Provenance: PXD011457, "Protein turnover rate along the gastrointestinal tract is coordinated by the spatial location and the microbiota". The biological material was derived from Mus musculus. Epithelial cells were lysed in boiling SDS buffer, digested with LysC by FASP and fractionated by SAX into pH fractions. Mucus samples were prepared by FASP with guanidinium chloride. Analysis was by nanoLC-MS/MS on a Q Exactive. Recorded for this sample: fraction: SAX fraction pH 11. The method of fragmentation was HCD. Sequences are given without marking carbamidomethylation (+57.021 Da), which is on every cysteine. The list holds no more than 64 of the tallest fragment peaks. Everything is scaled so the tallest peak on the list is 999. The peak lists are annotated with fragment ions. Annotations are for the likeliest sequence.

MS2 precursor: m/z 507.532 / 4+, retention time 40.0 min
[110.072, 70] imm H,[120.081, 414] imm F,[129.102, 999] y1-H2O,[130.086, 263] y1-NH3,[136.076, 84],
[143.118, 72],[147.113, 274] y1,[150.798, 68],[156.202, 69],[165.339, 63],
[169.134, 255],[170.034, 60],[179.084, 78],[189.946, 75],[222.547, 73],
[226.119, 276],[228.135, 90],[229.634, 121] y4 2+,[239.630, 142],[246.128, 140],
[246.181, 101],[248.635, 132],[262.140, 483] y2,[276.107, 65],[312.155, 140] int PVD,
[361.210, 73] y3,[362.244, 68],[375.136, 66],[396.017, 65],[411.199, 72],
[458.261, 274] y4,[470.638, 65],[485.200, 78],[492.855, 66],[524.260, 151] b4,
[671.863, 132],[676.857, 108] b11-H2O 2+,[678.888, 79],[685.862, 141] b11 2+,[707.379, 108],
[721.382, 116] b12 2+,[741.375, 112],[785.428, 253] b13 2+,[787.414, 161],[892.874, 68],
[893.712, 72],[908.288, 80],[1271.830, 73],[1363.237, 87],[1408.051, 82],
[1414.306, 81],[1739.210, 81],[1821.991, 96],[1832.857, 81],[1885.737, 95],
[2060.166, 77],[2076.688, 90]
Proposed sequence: ERTHFTVRLTEAKPVDK
Posterior probability: 99%
Backbone bonds with an ion: 7 of 16
Source protein: Large ribosomal subunit protein bL12m (Mrpl12, Q9DB15)
Protein positions: 129-145
Protein's organism: Mus musculus
Neutral mass: 2026.099 Da
Stretches of unproven order: E1-H4, F5-E11